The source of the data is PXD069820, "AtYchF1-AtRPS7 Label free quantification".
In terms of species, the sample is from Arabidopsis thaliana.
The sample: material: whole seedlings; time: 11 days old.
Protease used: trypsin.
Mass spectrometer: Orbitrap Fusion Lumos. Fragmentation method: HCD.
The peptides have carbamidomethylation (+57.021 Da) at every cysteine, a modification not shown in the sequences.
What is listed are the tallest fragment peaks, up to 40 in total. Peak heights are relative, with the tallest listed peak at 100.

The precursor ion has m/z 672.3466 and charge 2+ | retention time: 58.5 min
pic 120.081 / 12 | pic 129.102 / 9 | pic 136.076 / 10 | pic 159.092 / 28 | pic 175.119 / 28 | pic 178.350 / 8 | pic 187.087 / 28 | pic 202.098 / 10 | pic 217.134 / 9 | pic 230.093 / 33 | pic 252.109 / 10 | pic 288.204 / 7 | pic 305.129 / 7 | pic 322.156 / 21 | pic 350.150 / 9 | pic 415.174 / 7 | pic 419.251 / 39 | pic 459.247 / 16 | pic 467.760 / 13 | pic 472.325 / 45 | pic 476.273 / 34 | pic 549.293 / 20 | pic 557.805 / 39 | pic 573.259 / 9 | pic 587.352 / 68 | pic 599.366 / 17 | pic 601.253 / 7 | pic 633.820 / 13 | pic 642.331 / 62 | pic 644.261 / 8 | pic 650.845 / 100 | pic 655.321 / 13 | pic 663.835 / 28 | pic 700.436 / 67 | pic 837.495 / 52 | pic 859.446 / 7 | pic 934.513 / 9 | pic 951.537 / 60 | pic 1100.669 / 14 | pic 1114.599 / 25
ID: [+43.0058]-WYNHIDALLR
Confidence: 85%
Mods: carbamylation on the N-terminus; Chemical formula: C62H90N18O16; Monoisotopic mass: 1342.6782 Da; Error: +0.3 ppm; Residues the ladder does not order: A7-L8
Ions assigned: y1 +R = 175.119, y2 +L = 288.204, y4 +AL = 472.325, y5 +D = 587.352, y6 +I = 700.436, y7 +H = 837.495, y7++ = 419.251, y8 +N = 951.537, y8++ = 476.273, y9 +Y = 1114.599, y9++ = 557.805, b1 +[+43.0058]-W = 230.093, b4 +YNH = 644.261, y8-NH3 = 934.513, y8-NH3++ = 467.760, y9-NH3++ = 549.293, a1 = 202.098, prec-NH3++ = 663.835, internal NH = 252.109, internal YNH = 415.174, Imm-Y = 136.076, Imm-W = 159.092